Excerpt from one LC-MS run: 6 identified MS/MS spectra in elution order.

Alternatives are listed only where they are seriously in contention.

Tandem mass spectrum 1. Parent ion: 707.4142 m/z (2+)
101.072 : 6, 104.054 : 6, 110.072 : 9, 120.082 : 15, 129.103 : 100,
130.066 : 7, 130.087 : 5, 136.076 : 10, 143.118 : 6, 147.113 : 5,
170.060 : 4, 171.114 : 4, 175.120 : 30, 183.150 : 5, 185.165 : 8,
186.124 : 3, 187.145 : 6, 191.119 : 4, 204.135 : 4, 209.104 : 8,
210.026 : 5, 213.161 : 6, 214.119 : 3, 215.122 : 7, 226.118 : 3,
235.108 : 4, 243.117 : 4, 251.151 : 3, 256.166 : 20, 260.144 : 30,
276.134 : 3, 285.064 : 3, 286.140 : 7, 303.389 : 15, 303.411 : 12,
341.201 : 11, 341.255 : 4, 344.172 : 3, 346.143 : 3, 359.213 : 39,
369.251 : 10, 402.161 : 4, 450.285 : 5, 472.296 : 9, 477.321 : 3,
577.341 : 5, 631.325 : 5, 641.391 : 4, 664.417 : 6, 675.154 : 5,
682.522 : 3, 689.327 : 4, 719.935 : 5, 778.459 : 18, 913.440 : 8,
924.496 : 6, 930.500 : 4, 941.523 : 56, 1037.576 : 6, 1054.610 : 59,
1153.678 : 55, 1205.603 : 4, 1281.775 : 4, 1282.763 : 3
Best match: MKVIYNTLFKR via the M+1 peak (confidence 0.99)
Chemical formula: C66H109N17O15S
Fragment matches: y1 (175.120) | y3 (450.285) | y5 (664.417) | y6 (778.459) | y7 (941.523) | y8 (1054.610) | y9 (1153.678) | y9 2+ (577.341) | y10 (1281.775) | y10 2+ (641.391) | b2 (260.144) | b3 (359.213) | b4 (472.296) | y7-NH3 (924.496) | y8-NH3 (1037.576) | b2-NH3 (243.117) | b3-H2O (341.201) | int. VI-CO (185.165) | int. VI (213.161) | int. KVI (341.255) | imm. M (104.054) | imm. F (120.082) | imm. Y (136.076)

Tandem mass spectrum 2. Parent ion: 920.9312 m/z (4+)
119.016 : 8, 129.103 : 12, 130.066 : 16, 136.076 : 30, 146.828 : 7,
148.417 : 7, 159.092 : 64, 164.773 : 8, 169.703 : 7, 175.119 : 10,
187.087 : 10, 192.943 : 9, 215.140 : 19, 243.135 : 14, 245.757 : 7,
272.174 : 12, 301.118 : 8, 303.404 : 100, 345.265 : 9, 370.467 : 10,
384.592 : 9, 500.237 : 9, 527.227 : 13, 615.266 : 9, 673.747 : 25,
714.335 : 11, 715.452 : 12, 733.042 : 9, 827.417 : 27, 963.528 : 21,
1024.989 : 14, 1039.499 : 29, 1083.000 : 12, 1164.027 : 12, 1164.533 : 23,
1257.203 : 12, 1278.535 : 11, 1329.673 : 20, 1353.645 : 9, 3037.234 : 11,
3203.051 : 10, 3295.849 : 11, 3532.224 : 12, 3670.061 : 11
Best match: VPSSVEDLPDWQYDGSSTYQAHGENSDTTLKPR via the M+1 peak (confidence 0.85)
Chemical formula: C158H235N43O59 | Source protein: Glutamine synthetase 1, mitochondrial (Gs1, P20477) | Location: 86-118
Fragment matches: y1 (175.119) | y2 (272.174) | y6 (715.452) | y19 2+ (1024.989) | y21 2+ (1164.027) | b7 (714.335) | b8 (827.417) | b10 (1039.499) | b12 (1353.645) | int. GEN (301.118) | int. PSSVE (500.237) | int. PDWQ (527.227) | int. PSSVED (615.266) | imm. Y (136.076) | imm. W (159.092) | y21 2+ 13C (1164.533)

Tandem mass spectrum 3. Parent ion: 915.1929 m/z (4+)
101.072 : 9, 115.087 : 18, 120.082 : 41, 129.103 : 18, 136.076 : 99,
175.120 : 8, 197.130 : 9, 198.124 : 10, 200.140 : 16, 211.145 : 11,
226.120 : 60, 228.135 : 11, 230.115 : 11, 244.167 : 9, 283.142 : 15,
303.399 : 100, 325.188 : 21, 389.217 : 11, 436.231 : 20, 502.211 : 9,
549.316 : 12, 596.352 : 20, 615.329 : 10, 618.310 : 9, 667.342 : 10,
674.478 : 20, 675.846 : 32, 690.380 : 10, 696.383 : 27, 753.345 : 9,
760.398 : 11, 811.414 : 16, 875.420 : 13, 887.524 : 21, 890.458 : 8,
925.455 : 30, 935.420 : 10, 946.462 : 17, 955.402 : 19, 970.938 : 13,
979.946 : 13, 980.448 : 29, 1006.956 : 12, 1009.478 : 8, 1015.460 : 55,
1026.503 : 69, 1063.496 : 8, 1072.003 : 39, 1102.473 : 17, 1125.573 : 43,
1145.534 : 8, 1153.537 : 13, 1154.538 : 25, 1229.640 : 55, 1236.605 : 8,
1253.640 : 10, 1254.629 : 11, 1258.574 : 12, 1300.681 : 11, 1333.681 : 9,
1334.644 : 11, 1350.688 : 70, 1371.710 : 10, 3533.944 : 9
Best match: ELQESHTC[+57.0215]VTNRDVMSAALYPQVTNDFLNFR via the M+2 peak (confidence 0.90)
Chemical formula: C157H243N45O52S2
Fragment matches: y1 (175.120) | y3 (436.231) | y4 (549.316) | y5 (696.383) | y6 (811.414) | y7 (925.455) | y8 (1026.503) | y9 (1125.573) | y10 (1253.640) | y11 (1350.688) | y11 2+ (675.846) | b17 2+ (979.946) | b18 2+ (1015.460) | b19 2+ (1072.003) | b20 2+ (1153.537) | y8-NH3 (1009.478) | y10-NH3 (1236.605) | y10-H2O 2+ (618.310) | b16-H2O 2+ (935.420) | b17-H2O 2+ (970.938) | b18-NH3 2+ (1006.956) | b19-NH3 2+ (1063.496) | int. PQ-CO (198.124) | int. QV-CO (200.140) | int. PQ (226.120) | int. QV (228.135) | int. SAA (230.115) | int. PQV (325.188) | imm. Q (101.072) | imm. F (120.082) | imm. Y (136.076) | b17 2+ 13C (980.448)

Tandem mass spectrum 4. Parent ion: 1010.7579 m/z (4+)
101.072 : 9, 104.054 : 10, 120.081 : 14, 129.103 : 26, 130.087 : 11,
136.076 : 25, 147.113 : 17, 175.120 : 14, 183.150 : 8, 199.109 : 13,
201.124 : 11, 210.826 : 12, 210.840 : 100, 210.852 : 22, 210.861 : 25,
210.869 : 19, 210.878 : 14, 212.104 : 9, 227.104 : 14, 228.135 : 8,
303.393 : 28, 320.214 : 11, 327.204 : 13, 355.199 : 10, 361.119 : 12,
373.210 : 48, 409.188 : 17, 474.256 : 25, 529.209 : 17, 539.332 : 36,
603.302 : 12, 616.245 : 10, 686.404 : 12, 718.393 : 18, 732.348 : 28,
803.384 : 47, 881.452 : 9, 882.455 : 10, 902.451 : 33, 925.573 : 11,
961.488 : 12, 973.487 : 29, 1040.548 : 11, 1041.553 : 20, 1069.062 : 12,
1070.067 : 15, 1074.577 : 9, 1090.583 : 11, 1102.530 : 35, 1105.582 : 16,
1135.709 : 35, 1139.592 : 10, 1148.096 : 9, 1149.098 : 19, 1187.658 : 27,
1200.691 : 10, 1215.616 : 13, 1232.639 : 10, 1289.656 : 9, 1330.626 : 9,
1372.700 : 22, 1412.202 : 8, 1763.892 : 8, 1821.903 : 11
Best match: ETYLC[+57.0215]ILLDREHNGPVLIASPAGGMDIEAVAEETPEK via the M+2 peak (confidence 0.85)
Chemical formula: C175H281N45O60S2
Fragment matches: y1 (147.113) | y3 (373.210) | y4 (474.256) | y5 (603.302) | y6 (732.348) | y7 (803.384) | y8 (902.451) | y9 (973.487) | y10 (1102.530) | y11 (1215.616) | b18 2+ (1069.062) | b20 2+ (1148.096) | b26 2+ (1412.202) | y1-H2O (129.103) | y1-NH3 (130.087) | y3-H2O (355.199) | b20-NH3 2+ (1139.592) | int. GGMD (361.119) | int. PAGGMD (529.209) | imm. M (104.054) | imm. Y (136.076)

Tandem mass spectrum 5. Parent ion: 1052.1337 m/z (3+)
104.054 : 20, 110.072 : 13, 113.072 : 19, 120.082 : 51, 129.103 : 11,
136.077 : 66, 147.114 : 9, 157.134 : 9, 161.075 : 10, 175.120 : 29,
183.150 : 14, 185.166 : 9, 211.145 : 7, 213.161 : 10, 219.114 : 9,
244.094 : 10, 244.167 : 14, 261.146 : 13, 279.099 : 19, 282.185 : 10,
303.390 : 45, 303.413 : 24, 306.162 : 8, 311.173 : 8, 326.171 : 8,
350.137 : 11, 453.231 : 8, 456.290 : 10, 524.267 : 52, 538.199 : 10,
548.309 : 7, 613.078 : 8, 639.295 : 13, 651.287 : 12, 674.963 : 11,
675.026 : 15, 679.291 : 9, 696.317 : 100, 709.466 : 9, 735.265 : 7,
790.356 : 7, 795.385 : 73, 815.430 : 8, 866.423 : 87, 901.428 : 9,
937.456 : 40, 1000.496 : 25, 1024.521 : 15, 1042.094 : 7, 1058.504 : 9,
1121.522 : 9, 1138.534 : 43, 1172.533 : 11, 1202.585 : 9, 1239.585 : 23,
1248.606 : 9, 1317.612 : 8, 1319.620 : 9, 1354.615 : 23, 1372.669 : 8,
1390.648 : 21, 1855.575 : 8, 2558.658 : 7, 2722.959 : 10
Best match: GMYDAIIHVGDFAYDMDTSNAAVGDAFMR via the M+1 peak (confidence 0.99)
Chemical formula: C137H201N35O45S3 | Source protein: Purple acid phosphatase (Dmel\CG1637, Q9VZ58) | Location: 167-195
Fragment matches: y1 (175.120) | y2 (306.162) | y3 (453.231) | y4 (524.267) | y5 (639.295) | y6 (696.317) | y7 (795.385) | y8 (866.423) | y9 (937.456) | y11 (1138.534) | y12 (1239.585) | y13 (1354.615) | b5 (538.199) | b6 (651.287) | b8 (901.428) | b9 (1000.496) | b12 (1319.620) | b13 (1390.648) | y6-NH3 (679.291) | a2 (161.075) | int. FA (219.114) | int. GDA (244.094) | int. YD (279.099) | int. YDA (350.137) | imm. M (104.054) | imm. H (110.072) | imm. F (120.082) | imm. Y (136.077)

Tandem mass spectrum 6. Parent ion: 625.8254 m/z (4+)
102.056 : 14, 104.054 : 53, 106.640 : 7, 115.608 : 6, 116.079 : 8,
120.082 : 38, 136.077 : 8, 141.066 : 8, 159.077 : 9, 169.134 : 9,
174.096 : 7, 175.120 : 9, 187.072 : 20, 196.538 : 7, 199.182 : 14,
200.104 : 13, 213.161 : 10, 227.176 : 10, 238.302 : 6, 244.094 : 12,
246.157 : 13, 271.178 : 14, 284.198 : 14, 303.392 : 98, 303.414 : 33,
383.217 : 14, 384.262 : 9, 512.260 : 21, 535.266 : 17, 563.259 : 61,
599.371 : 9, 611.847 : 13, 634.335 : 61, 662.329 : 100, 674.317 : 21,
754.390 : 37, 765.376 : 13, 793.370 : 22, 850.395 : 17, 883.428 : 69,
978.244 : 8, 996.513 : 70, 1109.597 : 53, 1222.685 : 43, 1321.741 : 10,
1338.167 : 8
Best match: SRDGFVMGEGAAVLLLEELEHAR via the M+1 peak (confidence 0.99)
Chemical formula: C108H175N31O35S
Fragment matches: y1 (175.120) | y2 (246.157) | y3 (383.217) | y4 (512.260) | y6 (754.390) | y7 (883.428) | y8 (996.513) | y9 (1109.597) | y10 (1222.685) | y10 2+ (611.847) | b5 (563.259) | b6 (662.329) | b7 (793.370) | b8 (850.395) | a5 (535.266) | a6 (634.335) | a7 (765.376) | int. GE-CO (159.077) | int. GE (187.072) | int. LL-CO (199.182) | int. GAA (200.104) | int. VL (213.161) | int. LL (227.176) | int. GEG (244.094) | int. AVL (284.198) | imm. E (102.056) | imm. M (104.054) | imm. F (120.082)

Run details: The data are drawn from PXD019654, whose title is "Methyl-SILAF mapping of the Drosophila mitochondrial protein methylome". organism=Drosophila melanogaster. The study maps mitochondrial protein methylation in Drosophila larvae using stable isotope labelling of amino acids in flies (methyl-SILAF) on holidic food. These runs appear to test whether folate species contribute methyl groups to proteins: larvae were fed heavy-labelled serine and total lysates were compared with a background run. The protein sample was treated with trypsin for digestion. Fragmentation: HCD.